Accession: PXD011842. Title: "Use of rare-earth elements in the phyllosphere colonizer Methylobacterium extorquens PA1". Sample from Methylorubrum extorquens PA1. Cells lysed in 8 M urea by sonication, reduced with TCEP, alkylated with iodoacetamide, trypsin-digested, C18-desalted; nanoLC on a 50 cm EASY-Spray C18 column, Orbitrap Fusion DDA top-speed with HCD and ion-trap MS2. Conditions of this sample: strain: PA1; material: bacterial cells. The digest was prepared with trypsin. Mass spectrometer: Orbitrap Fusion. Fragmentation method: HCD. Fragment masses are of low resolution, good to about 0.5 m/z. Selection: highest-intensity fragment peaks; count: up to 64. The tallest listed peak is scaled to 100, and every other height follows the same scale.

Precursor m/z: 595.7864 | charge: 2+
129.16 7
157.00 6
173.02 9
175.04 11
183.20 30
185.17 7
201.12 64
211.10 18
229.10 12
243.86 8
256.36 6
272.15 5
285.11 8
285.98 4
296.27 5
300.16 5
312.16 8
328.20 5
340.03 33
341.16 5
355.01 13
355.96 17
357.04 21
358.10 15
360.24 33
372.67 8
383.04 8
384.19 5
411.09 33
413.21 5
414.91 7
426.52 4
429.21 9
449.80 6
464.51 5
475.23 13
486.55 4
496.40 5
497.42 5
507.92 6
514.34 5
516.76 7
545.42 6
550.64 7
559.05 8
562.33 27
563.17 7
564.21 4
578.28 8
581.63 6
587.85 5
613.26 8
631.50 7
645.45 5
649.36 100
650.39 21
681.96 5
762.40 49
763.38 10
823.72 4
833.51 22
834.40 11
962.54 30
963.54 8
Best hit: EVEALSSDGQR, confident
Mods: none | Elemental formula: C47H79N15O21 | Calculated monoisotopic mass: 1189.5575 Da | Mass error: +0.6 ppm | Matched intensity: 62% | Bond coverage: 8 of 10 | Protein's organism: Methylorubrum extorquens
Identified fragments: {"y1": 175.04, "a2": 201.12, "b2-H2O": 211.10, "b2": 229.10, "y2-H2O": 285.11, "b3-H2O": 340.03, "y3": 360.24, "y7-H2O²⁺": 372.67, "b4-H2O": 411.09, "b4": 429.21, "y4": 475.23, "a5": 514.34, "y5": 562.33, "y5 M+1": 563.17, "y6": 649.36, "y6 M+1": 650.39, "y7": 762.40, "y7 M+1": 763.38, "y8": 833.51, "y8 M+1": 834.40, "y9": 962.54, "y9 M+1": 963.54}